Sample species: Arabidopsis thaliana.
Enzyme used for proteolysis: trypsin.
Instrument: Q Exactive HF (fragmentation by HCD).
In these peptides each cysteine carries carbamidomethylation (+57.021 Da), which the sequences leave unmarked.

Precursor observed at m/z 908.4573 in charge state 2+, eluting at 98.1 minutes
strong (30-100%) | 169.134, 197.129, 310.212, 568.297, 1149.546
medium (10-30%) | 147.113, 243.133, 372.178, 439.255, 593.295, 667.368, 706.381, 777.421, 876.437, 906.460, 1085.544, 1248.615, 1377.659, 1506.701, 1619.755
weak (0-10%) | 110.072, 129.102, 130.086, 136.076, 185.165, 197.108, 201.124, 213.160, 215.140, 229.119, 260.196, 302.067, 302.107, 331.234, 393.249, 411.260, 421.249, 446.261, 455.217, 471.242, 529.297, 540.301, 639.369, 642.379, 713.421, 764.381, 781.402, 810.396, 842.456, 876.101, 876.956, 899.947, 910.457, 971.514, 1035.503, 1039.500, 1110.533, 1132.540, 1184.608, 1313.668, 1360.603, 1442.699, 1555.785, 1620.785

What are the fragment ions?
147.11 y1 +K | 260.20 y2 +I | 331.23 y3 +A | 446.26 y4 +D | 593.30 y5 +M(+15.99) | 706.38 y6 +L | 777.42 y7 +A | 906.46 y8 +E | 1035.50 y9 +E | 1149.55 y10 +N | 1248.62 y11 +V | 1377.66 y12 +E | 1506.70 y13 +E | 810.40 y14^2 +I | 197.13 b2 +PV | 310.21 b3 +I | 439.26 b4 +E | 568.30 b5 +E | 667.37 b6 +V | 781.40 b7 +N | 910.46 b8 +E | 1039.50 b9 +E | 1110.53 b10 +A | 129.10 y1-H2O | 130.09 y1-NH3 | 529.30 y5-CH4SO | 642.38 y6-CH4SO | 713.42 y7-CH4SO | 842.46 y8-CH4SO | 1085.54 y10-CH4SO | 1442.70 y13-CH4SO | 1555.79 y14-CH4SO | 421.25 b4-H2O | 764.38 b7-NH3 | 169.13 a2 | 411.26 a4 | 540.30 a5 | 639.37 a6 | 899.95 precursor-NH3^2 | 185.17 internal VI-CO | 201.12 internal EV-CO | 213.16 internal VI | 215.14 internal IE-CO | 229.12 internal EV | 243.13 internal IE | 372.18 internal IEE | 471.24 internal VIEE

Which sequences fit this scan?
PVIEEVNEEALM(+15.99)DAIK, 99%